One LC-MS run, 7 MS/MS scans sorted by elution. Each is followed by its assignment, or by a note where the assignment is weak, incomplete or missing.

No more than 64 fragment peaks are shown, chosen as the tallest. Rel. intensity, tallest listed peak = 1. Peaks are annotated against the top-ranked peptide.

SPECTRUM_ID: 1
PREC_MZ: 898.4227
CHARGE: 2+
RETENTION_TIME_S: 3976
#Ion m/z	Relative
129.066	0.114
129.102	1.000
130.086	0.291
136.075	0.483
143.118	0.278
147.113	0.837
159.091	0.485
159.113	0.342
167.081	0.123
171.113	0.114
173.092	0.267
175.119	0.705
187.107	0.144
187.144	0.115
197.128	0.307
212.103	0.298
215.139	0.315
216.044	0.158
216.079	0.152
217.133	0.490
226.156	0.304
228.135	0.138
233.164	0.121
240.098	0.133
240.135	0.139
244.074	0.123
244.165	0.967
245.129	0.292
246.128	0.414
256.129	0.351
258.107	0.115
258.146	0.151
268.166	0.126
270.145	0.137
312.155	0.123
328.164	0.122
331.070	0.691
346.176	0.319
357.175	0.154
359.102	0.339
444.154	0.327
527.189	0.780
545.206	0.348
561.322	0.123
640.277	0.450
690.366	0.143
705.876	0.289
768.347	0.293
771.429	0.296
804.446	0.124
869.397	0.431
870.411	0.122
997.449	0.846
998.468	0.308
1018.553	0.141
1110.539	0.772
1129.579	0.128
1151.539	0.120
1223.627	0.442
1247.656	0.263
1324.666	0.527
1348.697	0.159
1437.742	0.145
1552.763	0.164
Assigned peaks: y_1 +R 175.119; y_6 768.347; y_7 +T 869.397; y_8 +Q 997.449; y_9 +I 1110.539; y_10 +I 1223.627; y_11 +T 1324.666; y_12 +L 1437.742; b_3 +M[Oxidation]ND[Dehydrated] 359.102; b_2-H2O 244.074; internal-D[Dehydrated]LT 312.155
Interpretation: M[Oxidation]ND[Dehydrated]LTIIQTTQGFC[Carbamidomethyl]R [0.55]

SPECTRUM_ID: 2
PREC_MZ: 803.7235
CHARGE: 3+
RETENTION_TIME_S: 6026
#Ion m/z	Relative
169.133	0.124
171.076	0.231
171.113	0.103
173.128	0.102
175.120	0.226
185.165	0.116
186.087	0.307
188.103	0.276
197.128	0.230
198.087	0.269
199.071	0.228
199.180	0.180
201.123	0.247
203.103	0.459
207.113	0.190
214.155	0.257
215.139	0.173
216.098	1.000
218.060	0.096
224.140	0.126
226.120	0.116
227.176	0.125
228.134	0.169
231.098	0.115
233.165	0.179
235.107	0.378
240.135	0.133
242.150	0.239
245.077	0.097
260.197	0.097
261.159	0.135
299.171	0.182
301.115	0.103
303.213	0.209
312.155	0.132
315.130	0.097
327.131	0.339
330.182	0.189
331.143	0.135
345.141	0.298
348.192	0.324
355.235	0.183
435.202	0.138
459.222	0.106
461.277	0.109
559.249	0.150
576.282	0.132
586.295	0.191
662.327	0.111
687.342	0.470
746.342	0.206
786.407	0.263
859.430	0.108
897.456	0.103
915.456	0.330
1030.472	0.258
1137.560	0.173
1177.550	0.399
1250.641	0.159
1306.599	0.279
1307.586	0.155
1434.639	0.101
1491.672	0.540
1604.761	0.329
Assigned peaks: y_2 +RK 303.213; y_5 +AD[Dehydrated]D 586.295; y_6 +T 687.342; y_7 +V 786.407; y_8 +E 915.456; y_9 +D 1030.472; y_10 +F 1177.550; y_11 +E 1306.599; y_12 +Q 1434.639; y_13 +G 1491.672; y_13++ 746.342; y_14 +L 1604.761; y_15++ +I 859.430; b_2 +NT 216.098; b_3 +E 345.141; y_8-H2O 897.456; b_2-H2O 198.087; b_2-NH3 199.071; b_3-H2O 327.131; a_2 188.103; internal-LG 171.113; internal-IS-CO 173.128; internal-GQ 186.087; internal-IL-CO 199.180; internal-IS 201.123; internal-TE-CO 203.103; internal-SF-CO 207.113; internal-IL 227.176; internal-TE 231.098; internal-FI-CO 233.165; internal-SF 235.107; internal-DE 245.077; internal-FI 261.159; internal-LGQ 299.171; internal-GQE 315.130; internal-ISF-H2O 330.182; internal-ISF 348.192; internal-ISFI 461.277
Interpretation: NTEISFILGQEFDEVTAD[Dehydrated]DRK [0.45] / NTEISFILGQEFDEVTADD[Dehydrated]RK [0.45]

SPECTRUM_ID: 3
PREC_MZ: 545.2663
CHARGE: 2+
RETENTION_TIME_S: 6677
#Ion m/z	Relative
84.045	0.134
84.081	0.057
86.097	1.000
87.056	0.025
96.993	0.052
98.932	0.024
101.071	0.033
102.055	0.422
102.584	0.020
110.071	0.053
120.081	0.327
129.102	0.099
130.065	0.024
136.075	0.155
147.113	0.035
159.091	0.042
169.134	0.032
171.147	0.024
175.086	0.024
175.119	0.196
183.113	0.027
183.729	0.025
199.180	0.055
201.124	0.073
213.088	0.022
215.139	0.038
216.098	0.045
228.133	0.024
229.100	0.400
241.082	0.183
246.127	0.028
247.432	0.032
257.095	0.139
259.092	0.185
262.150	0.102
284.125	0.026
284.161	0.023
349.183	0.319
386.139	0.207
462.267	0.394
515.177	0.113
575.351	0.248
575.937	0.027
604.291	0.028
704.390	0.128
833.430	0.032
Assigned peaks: y_1 +R 175.119; y_2 +S 262.150; y_3 +S 349.183; y_4 +L 462.267; y_5 +L 575.351; y_6 +E 704.390; y_7 +E 833.430; b_2 +C[Pyro-carbamidomethyl]L 257.095; b_3 +E 386.139; b_4 +E 515.177; a_2 229.100; internal-LS-H2O 183.113; internal-LS 201.124; internal-EE-H2O 241.082; internal-EE 259.092; imm(E-H2O) 84.045; imm(L/I) 86.097; imm(E) 102.055
Interpretation: C[Pyro-carbamidomethyl]LEELLSSR [0.75]

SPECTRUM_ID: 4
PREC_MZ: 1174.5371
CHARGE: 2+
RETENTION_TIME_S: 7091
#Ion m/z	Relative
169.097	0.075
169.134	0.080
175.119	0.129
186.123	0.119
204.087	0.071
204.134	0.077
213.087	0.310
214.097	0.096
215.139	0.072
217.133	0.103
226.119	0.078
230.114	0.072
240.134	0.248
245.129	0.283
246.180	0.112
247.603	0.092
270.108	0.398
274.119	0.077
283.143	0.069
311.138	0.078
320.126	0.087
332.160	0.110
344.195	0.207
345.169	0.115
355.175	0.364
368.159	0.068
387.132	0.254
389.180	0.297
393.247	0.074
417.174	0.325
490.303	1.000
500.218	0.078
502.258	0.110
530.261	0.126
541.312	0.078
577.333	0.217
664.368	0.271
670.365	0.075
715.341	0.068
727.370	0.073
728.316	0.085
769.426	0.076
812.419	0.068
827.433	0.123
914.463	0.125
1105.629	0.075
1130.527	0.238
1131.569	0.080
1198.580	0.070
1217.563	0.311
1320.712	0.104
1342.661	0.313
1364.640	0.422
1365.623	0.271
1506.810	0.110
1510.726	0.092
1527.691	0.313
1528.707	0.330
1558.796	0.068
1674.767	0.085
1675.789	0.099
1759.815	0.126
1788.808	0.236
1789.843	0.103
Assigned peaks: y_2 +VK 246.180; y_3 +F 393.247; y_4 +P 490.303; y_5 +S 577.333; y_6 +S 664.368; y_7 +Y 827.433; y_8 +S 914.463; y_12 1364.640; y_13 +Y 1527.691; y_14 +F 1674.767; y_15 +N 1788.808; b_8 1130.527; b_9 +S 1217.563; b_2-H2O 169.097; b_3-H2O 355.175; internal-SPF 332.160; internal-PFV 344.195; y_13 13C 1528.707
Interpretation: VSWWNFYFSSESYSSPFVK isolated at M+1 [0.98]
Modifications: none

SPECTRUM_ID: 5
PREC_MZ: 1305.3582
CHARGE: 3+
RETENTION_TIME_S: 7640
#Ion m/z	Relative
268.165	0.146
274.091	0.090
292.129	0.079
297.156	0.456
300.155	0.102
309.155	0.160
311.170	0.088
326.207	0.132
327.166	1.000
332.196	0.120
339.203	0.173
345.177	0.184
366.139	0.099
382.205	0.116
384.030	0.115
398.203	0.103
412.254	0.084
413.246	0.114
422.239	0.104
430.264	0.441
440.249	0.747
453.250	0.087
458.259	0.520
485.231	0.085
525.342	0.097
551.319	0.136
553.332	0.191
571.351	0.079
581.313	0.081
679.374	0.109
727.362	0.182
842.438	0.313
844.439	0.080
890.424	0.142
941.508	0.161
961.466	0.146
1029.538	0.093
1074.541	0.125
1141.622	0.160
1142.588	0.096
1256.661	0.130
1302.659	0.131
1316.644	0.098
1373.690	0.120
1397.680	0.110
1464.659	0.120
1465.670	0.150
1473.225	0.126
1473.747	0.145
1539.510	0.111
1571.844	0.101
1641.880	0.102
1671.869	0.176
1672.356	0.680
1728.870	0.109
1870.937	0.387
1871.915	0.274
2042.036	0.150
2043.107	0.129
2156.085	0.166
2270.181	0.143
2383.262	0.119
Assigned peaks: y_4 551.319; y_5 +Q 679.374; y_6 +Y 842.438; y_7 +V 941.508; y_9 +SL 1141.622; y_10 +D 1256.661; y_13 +QEK 1641.880; y_15 +TQ[Deamidated] 1871.915; y_17 +AV 2042.036; y_19 +LD 2270.181; y_20 +L 2383.262; y_23++ +EYA 1373.690; y_25++ +SL 1473.747; y_29++ 1672.356; y_30++ +L 1728.870; b_4 345.177; b_5 +L 458.259; b_6 +L 571.351; b_20 2043.107; b_4-H2O 327.166; b_5-H2O 440.249; b_6-H2O 553.332; a_5 430.264; internal-YQ 292.129; internal-PAQ 297.156; internal-LDA 300.155; internal-PAQT 398.203
Interpretation: SLSGLLPAQTSLEYALLDAVTQ[Deamidated]QEKDSLVYQYLQK [0.35] / SLSGLLPAQTSLEYALLDAVTQQ[Deamidated]EKDSLVYQYLQK [0.35] / SLSGLLPAQTSLEYALLDAVTQQEKDSLVYQYLQK isolated at M+1 [0.05]

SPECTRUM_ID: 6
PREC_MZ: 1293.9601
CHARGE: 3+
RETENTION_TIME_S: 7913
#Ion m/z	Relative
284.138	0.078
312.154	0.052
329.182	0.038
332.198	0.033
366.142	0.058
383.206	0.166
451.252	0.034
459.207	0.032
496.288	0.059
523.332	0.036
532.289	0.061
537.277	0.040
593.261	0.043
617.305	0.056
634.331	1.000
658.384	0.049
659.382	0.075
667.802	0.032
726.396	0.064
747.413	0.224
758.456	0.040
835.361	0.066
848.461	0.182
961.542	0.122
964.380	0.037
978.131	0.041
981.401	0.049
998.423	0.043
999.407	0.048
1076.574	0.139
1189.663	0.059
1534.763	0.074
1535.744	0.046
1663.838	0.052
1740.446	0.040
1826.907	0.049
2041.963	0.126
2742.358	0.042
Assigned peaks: y_4 537.277; y_5 +P 634.331; y_6 +L 747.413; y_7 +T 848.461; y_8 +L 961.542; y_9 +D 1076.574; y_10 +L 1189.663; y_13 +SEE 1534.763; y_14 +E 1663.838; y_15 +Y 1826.907; y_17 +TN 2041.963; b_5 593.261; b_7 +NQ 835.361; b_8 +Y 998.423; y_5-NH3 617.305; b_8-NH3 981.401; internal-PW 284.138; internal-ITN 329.182; internal-PWV 383.206; internal-SEEL 459.207; internal-PVFPWV 726.396
Interpretation: SYNDLNQYPVFPWVITNYESEELDLTLPTNFR isolated at M+2 [0.85]
Modifications: none

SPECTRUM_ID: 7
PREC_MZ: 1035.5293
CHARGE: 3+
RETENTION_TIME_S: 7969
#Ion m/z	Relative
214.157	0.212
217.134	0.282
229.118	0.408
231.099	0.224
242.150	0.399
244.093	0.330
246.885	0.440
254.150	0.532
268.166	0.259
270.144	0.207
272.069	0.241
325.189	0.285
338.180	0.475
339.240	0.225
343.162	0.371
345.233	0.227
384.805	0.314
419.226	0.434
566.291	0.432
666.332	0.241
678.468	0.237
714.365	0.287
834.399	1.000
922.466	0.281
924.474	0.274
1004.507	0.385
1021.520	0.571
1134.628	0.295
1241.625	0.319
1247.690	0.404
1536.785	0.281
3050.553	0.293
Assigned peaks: y_4 419.226; y_5 +F 566.291; y_8 +NEI 922.466; y_9 +V 1021.520; y_10 +I 1134.628; y_11 +L 1247.690; b_3 +GPV 254.150; b_13 1241.625; y_9-NH3 1004.507; b_9-NH3 924.474; internal-DGA 244.093; internal-VNE 343.162
Interpretation: GPVIALEFNGDGAVEVC[Carbamidomethyl]QLIVNEIFNGTK isolated at M+1 [0.40] / GPVIALEFNGDGAVEVC[Carbamidomethyl]Q[Deamidated]LIVNEIFNGTK [0.40]

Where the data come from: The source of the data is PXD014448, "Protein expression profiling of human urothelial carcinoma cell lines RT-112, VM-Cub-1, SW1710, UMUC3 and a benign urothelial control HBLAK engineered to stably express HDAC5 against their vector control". Taxonomy: Homo sapiens. Sample details: strain: RT-112; material: cultured cells; genotype: empty vector control; health: urothelial carcinoma; medium: DMEM GlutaMAX with 10% fetal calf serum. The proteins had been digested by trypsin. Instrument: Q Exactive, HCD.